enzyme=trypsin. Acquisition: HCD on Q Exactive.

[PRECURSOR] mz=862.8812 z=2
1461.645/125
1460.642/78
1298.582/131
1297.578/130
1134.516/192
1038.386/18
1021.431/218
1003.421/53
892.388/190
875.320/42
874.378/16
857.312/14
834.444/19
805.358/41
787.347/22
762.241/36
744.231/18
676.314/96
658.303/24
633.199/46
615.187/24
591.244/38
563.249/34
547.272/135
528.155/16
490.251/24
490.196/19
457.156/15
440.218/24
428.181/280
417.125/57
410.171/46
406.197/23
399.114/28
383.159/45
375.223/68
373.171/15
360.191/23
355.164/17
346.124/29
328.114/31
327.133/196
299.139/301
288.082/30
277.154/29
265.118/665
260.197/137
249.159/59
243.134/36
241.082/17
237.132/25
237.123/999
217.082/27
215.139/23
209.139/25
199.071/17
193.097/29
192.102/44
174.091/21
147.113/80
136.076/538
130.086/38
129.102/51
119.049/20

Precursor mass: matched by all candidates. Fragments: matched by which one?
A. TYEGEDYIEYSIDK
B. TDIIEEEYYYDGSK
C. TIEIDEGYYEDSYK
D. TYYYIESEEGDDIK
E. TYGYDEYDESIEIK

Option D: TYYYIESEEGDDIK. Per candidate, the matched b and y ions number 4 for A, 3 for B, 2 for C, 15 for D and 4 for E.

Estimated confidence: 0.99
Fragment matches:
- a2+, 237.123
- b2+, 265.118
- imm(Y), 136.076
- int(YY-CO), 299.139
- b3+, 428.181
- y9+, 1021.431
- int(YY), 327.133
- y10+, 1134.516
- y8+, 892.388
- y2+, 260.197
- y5+, 547.272
- y11+ iso1, 1298.582
- y11+, 1297.578
- y12+ iso1, 1461.645
- y6+, 676.314
- y1+, 147.113
- y12+, 1460.642
- y3+, 375.223
- int(YI-CO), 249.159
- int(EGDD), 417.125
- y9-H2O+, 1003.421
- y1-H2O+, 129.102
- b3-H2O+, 410.171
- y7+, 805.358
- b4+, 591.244
- y1-NH3+, 130.086
- int(IE), 243.134
- a4+, 563.249
- int(ESE-H2O), 328.114
- int(GDD), 288.082
- int(ESE), 346.124
- int(YI), 277.154
- int(ES), 217.082
- y6-H2O+, 658.303
- y4+, 490.251
- int(YYI), 440.218
- int(IE-CO), 215.139
- int(YIE), 406.197
- y7-H2O+, 787.347
- int(YYY), 490.196
- int(ES-H2O), 199.071
- y8-H2O+, 874.378